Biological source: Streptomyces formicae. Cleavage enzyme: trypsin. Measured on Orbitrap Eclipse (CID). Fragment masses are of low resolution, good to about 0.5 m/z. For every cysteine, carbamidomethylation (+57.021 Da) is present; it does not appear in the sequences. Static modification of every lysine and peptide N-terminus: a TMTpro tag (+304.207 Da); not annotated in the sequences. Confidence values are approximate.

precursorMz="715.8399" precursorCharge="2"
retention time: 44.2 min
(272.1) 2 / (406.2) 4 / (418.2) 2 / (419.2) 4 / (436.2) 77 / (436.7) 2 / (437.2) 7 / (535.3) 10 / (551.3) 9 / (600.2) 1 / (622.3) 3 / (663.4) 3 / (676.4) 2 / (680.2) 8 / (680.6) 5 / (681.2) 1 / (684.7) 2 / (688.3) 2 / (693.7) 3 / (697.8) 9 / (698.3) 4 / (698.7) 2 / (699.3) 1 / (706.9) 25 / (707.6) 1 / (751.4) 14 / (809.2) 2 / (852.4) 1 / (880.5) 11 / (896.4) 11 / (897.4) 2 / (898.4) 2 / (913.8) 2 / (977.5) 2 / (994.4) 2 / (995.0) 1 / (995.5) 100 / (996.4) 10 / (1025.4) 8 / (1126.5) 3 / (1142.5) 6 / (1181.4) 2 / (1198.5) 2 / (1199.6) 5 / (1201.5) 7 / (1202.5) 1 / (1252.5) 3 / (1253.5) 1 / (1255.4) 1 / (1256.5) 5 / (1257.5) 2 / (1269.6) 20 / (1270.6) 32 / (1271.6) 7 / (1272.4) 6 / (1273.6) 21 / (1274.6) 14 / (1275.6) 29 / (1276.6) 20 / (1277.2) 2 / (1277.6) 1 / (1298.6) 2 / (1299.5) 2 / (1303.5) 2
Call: TESEEDFGGR (prob. 99%)
Mods: only the fixed ones | Chemical formula: C53[13C]7H92N14[15N]2O24 | Calculated mass: 1429.6646 Da | Intensity explained: 58% | Cleavages seen: 9 of 9 | Taxon: Streptomyces formicae | Measured neutral mass: 1429.665 Da
Explained peaks: b1 406.2; y4-H2O 418.2; y4-NH3 419.2; y4 436.2; b2 535.3; y5 551.3; b3 622.3; y6-NH3 663.4; y6 680.2; prec-H2O^2 706.9; b4 751.4; b5 880.5; y8 896.4; y8 M+1 897.4; b6-H2O 977.5; b6 995.5; b6 M+1 996.4; y9 1025.4; b7 1142.5; b8 1199.6; b9 1256.5; b9 M+1 1257.5